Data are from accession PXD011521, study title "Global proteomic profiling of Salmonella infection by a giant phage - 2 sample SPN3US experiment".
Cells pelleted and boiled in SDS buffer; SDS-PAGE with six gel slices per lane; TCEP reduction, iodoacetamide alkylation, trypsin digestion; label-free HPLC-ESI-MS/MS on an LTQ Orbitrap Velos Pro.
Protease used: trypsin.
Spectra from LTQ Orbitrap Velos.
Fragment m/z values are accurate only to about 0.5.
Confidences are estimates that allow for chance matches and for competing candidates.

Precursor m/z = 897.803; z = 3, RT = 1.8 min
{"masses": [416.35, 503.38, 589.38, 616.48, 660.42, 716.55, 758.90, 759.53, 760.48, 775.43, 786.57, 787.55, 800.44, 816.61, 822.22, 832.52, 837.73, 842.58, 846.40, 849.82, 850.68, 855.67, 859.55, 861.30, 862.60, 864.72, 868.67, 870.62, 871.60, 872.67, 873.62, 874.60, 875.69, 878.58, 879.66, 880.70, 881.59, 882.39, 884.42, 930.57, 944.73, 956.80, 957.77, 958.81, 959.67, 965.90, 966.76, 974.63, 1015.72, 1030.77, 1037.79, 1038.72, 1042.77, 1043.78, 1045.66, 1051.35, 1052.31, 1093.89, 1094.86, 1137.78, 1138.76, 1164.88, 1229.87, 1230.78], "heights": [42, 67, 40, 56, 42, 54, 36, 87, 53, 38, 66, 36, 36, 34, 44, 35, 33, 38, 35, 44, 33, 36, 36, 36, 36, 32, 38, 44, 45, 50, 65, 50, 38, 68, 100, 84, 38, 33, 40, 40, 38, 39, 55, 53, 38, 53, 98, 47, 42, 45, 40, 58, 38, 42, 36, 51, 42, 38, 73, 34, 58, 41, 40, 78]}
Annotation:
416.35 → y4
503.38 → y5 +S
616.48 → y6 +I
786.57 → y8 +GI
873.62 → y9 +S
974.63 → y10 +T
1045.66 → y11 +A
589.38 → b6
660.42 → b7 +A
759.53 → b8 +V
930.57 → b10 +GN
859.55 → b18++
1038.72 → b22++
1138.76 → b24++ +IS
1230.78 → b26++ +AL
760.48 → b8 isotope
787.55 → y8 isotope
Best hit: VGDFAVAVGNP[Oxidation]FGLGQTATSGIISALGR
Confidence: long shot
Precursor neutral mass: 2690.387 Da